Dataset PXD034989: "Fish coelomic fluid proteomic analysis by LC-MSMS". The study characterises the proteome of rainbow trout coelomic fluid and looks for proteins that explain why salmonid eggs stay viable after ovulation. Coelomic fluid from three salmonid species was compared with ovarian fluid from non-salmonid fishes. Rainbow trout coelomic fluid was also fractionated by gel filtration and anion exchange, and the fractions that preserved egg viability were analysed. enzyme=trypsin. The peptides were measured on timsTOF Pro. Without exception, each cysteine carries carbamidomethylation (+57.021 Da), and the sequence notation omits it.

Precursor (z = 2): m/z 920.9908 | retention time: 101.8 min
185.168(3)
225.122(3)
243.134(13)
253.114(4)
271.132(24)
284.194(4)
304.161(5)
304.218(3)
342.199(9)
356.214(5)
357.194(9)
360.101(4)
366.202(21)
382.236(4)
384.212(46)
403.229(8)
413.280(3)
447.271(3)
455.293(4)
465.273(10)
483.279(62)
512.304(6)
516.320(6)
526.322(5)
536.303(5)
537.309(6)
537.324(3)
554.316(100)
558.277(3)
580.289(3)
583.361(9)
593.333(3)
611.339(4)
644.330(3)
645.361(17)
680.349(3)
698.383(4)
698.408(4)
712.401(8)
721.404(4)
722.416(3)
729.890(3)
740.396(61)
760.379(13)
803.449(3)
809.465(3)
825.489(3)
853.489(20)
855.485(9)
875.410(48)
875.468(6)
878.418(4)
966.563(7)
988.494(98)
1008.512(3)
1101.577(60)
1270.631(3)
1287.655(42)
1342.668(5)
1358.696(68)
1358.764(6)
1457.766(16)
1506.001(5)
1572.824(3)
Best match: LPTKNGELIFVHTEDK
ID confidence: probable
PTMs: none; Chemical formula: C83H133N21O26; Calculated mass: 1839.9731 Da; Error: -3.3 ppm; Explained intensity: 39%; Bond coverage: 5 of 15; Source protein: Calpain-2 catalytic subunit (EOD39_9328, A0A662YVK2); Position in protein: 158-173; Neutral mass: 1839.967 Da; Stretches of unproven order: L1-N5, F10-K16
Matched peaks:
  284.194 a3
  356.214 internal-ELI
  537.309 b5-NH3
  593.333 b6-H2O
  611.339 b6
  644.330 y11++
  740.396 b7
  853.489 b8
  875.410 y7
  966.563 b9
  988.494 y8
  1101.577 y9
  1270.631 y11-NH3
  1287.655 y11